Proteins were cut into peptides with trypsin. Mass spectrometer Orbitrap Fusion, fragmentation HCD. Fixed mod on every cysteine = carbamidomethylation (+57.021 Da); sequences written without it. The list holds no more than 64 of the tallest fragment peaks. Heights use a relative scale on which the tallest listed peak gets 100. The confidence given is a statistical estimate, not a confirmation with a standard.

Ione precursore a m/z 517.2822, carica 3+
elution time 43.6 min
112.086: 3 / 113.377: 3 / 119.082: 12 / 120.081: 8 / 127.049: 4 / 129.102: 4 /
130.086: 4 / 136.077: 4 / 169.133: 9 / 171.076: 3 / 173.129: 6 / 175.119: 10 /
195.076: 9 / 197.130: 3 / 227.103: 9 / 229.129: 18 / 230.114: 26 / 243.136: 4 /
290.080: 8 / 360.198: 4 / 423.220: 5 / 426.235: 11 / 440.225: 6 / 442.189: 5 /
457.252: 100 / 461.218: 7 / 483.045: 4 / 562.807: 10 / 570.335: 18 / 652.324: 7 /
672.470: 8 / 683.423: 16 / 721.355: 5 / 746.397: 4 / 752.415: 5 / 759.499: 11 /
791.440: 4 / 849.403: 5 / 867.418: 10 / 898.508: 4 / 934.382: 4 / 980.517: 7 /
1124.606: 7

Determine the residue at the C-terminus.
R (arginine).

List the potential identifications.
- TQPVPESQLLPGQR (confident, 99%)

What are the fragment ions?
457.25 [y4] | 230.11 [b2] | 570.34 [y5] | 229.13 [y4^2] | 683.42 [y6] | 426.24 [b4] | 867.42 [b8] | 175.12 [y1] | 562.81 [y10^2] | 227.10 [internal-PE] | 169.13 [internal-PV-28] | 1124.61 [y10] | 652.32 [b6] | 440.23 [y4-17] | 849.40 [b8-18] | 721.36 [b7-18] | 898.51 [y8] | 360.20 [y3] | 112.09 [immonium R-17] | 197.13 [internal-PV]